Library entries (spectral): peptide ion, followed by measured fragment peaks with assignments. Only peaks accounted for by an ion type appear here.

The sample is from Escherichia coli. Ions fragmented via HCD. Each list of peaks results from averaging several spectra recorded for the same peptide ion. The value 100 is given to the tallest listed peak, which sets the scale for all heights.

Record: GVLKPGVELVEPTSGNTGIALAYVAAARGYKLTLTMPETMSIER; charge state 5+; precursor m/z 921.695
moz=383.19, relInt=8, ann=internal PGVE
moz=390.73, relInt=8, ann=b8 2+
moz=447.28, relInt=18, ann=b9 2+
moz=481.73, relInt=15, ann=y8 2+
moz=496.28, relInt=10, ann=internal PGVEL
moz=496.81, relInt=8, ann=b10 2+
moz=595.35, relInt=12, ann=internal PGVELV
moz=651.42, relInt=9, ann=b7
moz=736.37, relInt=9, ann=y6
moz=780.46, relInt=73, ann=b8
moz=893.55, relInt=90, ann=b9
moz=919.49, relInt=9, ann=y25 3+
moz=962.46, relInt=100, ann=y8
moz=976.20, relInt=9, ann=y27 3+
moz=992.62, relInt=38, ann=b10
moz=1066.89, relInt=9, ann=y30 3+
moz=1084.57, relInt=7, ann=y19 2+
moz=1095.90, relInt=11, ann=y31 3+
moz=1120.09, relInt=12, ann=y20 2+
moz=1121.66, relInt=74, ann=b11
moz=1129.59, relInt=9, ann=y32 3+
moz=1161.94, relInt=82, ann=y33 3+
moz=1169.62, relInt=10, ann=y21 2+
moz=1194.54, relInt=28, ann=y10
moz=1251.16, relInt=19, ann=y22 2+
moz=1286.68, relInt=24, ann=y23 2+
moz=1307.63, relInt=9, ann=y11
moz=1343.22, relInt=16, ann=y24 2+
moz=1408.68, relInt=10, ann=y12
Assignment confidence: confident, 99%

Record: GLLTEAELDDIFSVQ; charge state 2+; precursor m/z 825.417
moz=120.08, relInt=21, ann=imm. F
moz=130.05, relInt=57, ann=y1-NH3
moz=143.12, relInt=6, ann=a2
moz=147.08, relInt=100, ann=y1
moz=159.11, relInt=6, ann=internal SV-CO
moz=171.11, relInt=6, ann=b2
moz=187.11, relInt=2, ann=internal SV
moz=197.13, relInt=4, ann=internal LT-H2O
moz=199.18, relInt=2, ann=internal LL-CO
moz=215.14, relInt=9, ann=internal LT
moz=217.10, relInt=5, ann=internal FS-H2O
moz=227.18, relInt=2, ann=internal LL
moz=228.13, relInt=2, ann=y2-H2O
moz=231.10, relInt=2, ann=internal TE
moz=235.11, relInt=2, ann=internal FS
moz=243.13, relInt=6, ann=internal EL
moz=246.14, relInt=24, ann=y2
moz=261.16, relInt=2, ann=internal IF
moz=284.12, relInt=3, ann=internal TEA-H2O
moz=284.20, relInt=6, ann=b3
moz=302.13, relInt=3, ann=internal TEA
moz=326.17, relInt=3, ann=internal LTE-H2O
moz=330.13, relInt=2, ann=internal EAE
moz=333.18, relInt=4, ann=y3
moz=344.18, relInt=4, ann=internal LTE
moz=367.23, relInt=3, ann=b4-H2O
moz=385.24, relInt=5, ann=b4
moz=431.18, relInt=3, ann=internal TEAE
moz=473.19, relInt=2, ann=internal ELDD
moz=480.25, relInt=5, ann=y4
moz=496.28, relInt=5, ann=b5-H2O
moz=567.32, relInt=5, ann=b6-H2O
moz=585.32, relInt=4, ann=b6
moz=696.36, relInt=6, ann=b7-H2O
moz=714.36, relInt=7, ann=b7
moz=809.44, relInt=3, ann=b8-H2O
moz=827.45, relInt=5, ann=b8
moz=942.48, relInt=3, ann=b9
moz=1039.50, relInt=4, ann=b10-H2O
moz=1057.50, relInt=11, ann=b10
moz=1152.57, relInt=2, ann=b11-H2O
moz=1170.58, relInt=3, ann=b11
Assignment confidence: confident, 99%

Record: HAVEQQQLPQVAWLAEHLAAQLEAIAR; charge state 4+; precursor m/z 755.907
moz=209.10, relInt=15, ann=b2
moz=211.14, relInt=13, ann=internal LP
moz=215.14, relInt=18, ann=internal LE-CO
moz=226.12, relInt=65, ann=internal PQ
moz=229.12, relInt=12, ann=internal VE
moz=243.13, relInt=14, ann=internal LE
moz=257.13, relInt=12, ann=internal QQ
moz=283.14, relInt=24, ann=b5 2+
moz=308.17, relInt=23, ann=b3
moz=325.19, relInt=34, ann=internal PQV
moz=347.17, relInt=37, ann=b6 2+
moz=396.23, relInt=22, ann=internal PQVA
moz=411.20, relInt=34, ann=b7 2+
moz=430.28, relInt=17, ann=y4
moz=437.22, relInt=30, ann=b4
moz=467.74, relInt=17, ann=b8 2+
moz=559.32, relInt=24, ann=y5
moz=565.27, relInt=42, ann=b5
moz=582.30, relInt=15, ann=internal PQVAW
moz=672.41, relInt=17, ann=y6
moz=693.33, relInt=36, ann=b6
moz=696.39, relInt=18, ann=y19 3+
moz=753.42, relInt=18, ann=y14 2+
moz=800.47, relInt=15, ann=y7
moz=804.37, relInt=11, ann=b7-NH3
moz=846.46, relInt=22, ann=y15 2+
moz=871.50, relInt=32, ann=y8
moz=881.98, relInt=30, ann=y16 2+
moz=906.48, relInt=11, ann=a8
moz=917.46, relInt=12, ann=b8-NH3
moz=931.52, relInt=26, ann=y17 2+
moz=934.48, relInt=61, ann=b8
moz=942.54, relInt=49, ann=y9
moz=1044.08, relInt=100, ann=y19 2+
moz=1055.62, relInt=27, ann=y10
moz=1321.72, relInt=18, ann=y12
moz=1505.84, relInt=17, ann=y14
Assignment confidence: confident, 99%